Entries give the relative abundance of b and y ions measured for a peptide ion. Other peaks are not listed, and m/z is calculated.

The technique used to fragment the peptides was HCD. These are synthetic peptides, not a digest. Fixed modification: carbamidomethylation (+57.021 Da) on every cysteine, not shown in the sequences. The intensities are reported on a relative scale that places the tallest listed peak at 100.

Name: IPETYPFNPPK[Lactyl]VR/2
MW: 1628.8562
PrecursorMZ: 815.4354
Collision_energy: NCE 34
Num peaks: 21
175.119 7 y1
211.144 7 b2
274.187 1 y2
340.187 4 b3
391.730 1 y6^2
441.234 7 b4
474.303 1 y3
513.790 5 y8^2
571.356 5 y4
595.322 2 y9^2
604.298 3 b5
668.409 43 y5
758.893 2 y12^2
782.452 10 y6
929.520 8 y7
962.462 1 b8
1026.573 100 y8
1189.636 14 y9
1290.684 14 y10
1419.727 10 y11
1516.779 3 y12

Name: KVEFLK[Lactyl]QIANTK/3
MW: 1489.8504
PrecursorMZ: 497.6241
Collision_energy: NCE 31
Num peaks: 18
147.113 36 y1
228.171 9 b2
248.160 23 y2
273.666 2 y5^2
309.186 1 b5^2
357.213 17 b3
362.203 29 y3
409.245 15 b6^2
433.241 100 y4
437.753 6 y7^2
504.282 25 b4
546.325 80 y5
617.366 66 b5
632.351 1 y10^2
674.383 68 y6
817.482 25 b6
874.499 10 y7
945.540 11 b7

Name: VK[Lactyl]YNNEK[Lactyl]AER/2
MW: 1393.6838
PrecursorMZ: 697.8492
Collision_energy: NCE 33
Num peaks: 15
175.119 8 y1
300.192 28 b2
304.162 3 y2
375.199 6 y3
463.255 3 b3
548.257 1 y8^2
575.315 8 y4
577.298 1 b4
648.315 4 y9^2
704.357 5 y5
818.400 12 y6
820.384 1 b6
932.443 34 y7
1095.506 100 y8
1295.623 6 y9

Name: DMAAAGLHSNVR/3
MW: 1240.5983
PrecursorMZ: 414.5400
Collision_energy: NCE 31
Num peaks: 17
175.119 22 y1
247.075 29 b2
274.187 2 y2
306.664 30 y5^2
318.112 5 b3
363.206 9 y6^2
388.230 4 y3
389.149 1 b4
391.717 23 y7^2
427.236 70 y8^2
462.754 50 y9^2
475.262 41 y4
498.273 100 y10^2
612.321 40 y5
725.405 5 y6
782.427 15 y7
853.464 10 y8

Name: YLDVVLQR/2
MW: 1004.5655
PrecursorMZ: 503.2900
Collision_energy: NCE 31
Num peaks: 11
175.119 46 y1
277.155 19 b2
303.178 5 y2
392.182 17 b3
416.262 18 y3
421.758 1 y7^2
491.250 1 b4
515.330 24 y4
614.398 22 y5
729.425 100 y6
842.509 17 y7

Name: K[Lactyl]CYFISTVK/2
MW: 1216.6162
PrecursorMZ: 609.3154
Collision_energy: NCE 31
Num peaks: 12
147.113 100 y1
246.181 13 y2
347.229 19 y3
434.261 32 y4
486.728 6 b7^2
547.345 16 y5
694.413 26 y6
784.370 7 b5
857.477 51 y7
871.402 9 b6
972.450 8 b7
1071.518 3 b8